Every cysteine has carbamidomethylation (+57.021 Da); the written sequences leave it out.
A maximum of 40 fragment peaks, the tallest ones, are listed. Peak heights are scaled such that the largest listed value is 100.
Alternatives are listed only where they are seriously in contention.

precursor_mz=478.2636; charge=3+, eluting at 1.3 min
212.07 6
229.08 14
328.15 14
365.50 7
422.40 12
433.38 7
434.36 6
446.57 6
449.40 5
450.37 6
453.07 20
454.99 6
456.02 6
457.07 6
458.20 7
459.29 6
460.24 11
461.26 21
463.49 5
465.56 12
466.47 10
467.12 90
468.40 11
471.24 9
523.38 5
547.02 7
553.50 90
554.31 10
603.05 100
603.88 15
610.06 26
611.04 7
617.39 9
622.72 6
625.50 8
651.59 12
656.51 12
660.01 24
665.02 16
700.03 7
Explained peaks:
y5	617.39
y7^2	422.40
y9^2	553.50
y10^2	603.05
y11^2	660.01
b2	229.08
b3	328.15
b9^2	523.38
b2-NH3	212.07
b4-NH3	458.20
Peptide candidates:
1) NNVFDLINDLKK (0.99)
Mods: none | Precursor mass error: -2.2 ppm | Order not fixed by the main ion series: F4-D5, N8-D9, L10-K12

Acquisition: Cleavage enzyme: trypsin. Instrument for these spectra: LTQ Orbitrap Velos. Low-resolution MS/MS; allow 0.5 m/z on fragment masses.